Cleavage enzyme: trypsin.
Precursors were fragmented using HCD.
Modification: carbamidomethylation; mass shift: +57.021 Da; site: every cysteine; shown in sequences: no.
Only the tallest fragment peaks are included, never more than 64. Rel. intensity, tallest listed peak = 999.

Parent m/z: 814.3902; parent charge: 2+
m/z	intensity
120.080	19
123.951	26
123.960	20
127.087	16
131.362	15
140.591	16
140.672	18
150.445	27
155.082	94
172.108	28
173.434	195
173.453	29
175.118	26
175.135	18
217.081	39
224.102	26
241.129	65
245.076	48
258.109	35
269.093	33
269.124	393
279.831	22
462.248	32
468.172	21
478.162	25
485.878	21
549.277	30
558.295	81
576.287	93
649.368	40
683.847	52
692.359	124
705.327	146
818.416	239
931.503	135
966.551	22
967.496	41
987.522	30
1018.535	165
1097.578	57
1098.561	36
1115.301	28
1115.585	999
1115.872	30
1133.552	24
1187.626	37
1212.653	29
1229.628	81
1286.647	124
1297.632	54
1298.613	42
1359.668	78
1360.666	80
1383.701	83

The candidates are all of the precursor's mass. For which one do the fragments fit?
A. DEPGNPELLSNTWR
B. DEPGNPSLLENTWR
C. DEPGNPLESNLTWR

Option B. The b and y ion matches total 11 for A, 14 for B and 10 for C.

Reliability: secure, 99%
Annotated peaks:
127.087: internal PG-CO
155.082: internal PG
175.118: y1
217.081: a2
245.076: b2
269.124: internal PGN
462.248: y3
558.295: y9++
576.287: y4
683.847: y12-NH3++
692.359: y12++
705.327: y5
818.416: y6
931.503: y7
1018.535: y8
1097.578: y9-H2O
1098.561: y9-NH3
1115.585: y9
1229.628: y10
1286.647: y11
1383.701: y12